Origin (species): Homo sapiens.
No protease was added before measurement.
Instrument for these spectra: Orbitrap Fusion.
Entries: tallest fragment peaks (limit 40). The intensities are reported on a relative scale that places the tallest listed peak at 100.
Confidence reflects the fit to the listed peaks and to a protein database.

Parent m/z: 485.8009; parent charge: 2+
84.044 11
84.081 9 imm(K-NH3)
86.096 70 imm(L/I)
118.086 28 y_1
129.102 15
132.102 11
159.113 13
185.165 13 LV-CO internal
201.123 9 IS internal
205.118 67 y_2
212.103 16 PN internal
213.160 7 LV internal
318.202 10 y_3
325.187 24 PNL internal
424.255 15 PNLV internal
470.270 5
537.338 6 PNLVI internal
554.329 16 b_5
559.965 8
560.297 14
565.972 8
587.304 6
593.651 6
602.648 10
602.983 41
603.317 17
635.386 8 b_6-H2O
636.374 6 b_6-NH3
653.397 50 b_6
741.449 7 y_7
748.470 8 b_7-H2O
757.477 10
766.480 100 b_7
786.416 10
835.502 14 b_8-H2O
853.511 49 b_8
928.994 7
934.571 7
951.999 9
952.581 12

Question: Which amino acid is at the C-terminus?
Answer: Valine, written V.

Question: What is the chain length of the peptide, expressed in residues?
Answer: 9 amino acid residues.

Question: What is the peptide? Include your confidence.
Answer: KTPNLVISV
Reliability: 0.99

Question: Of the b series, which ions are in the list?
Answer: b5, b6, b7 and b8.

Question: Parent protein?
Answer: Transient receptor potential cation channel subfamily M member 8 (TRPM8, Q7Z2W7), residues 140 to 148.

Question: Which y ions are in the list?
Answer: y1, y2, y3 and y7.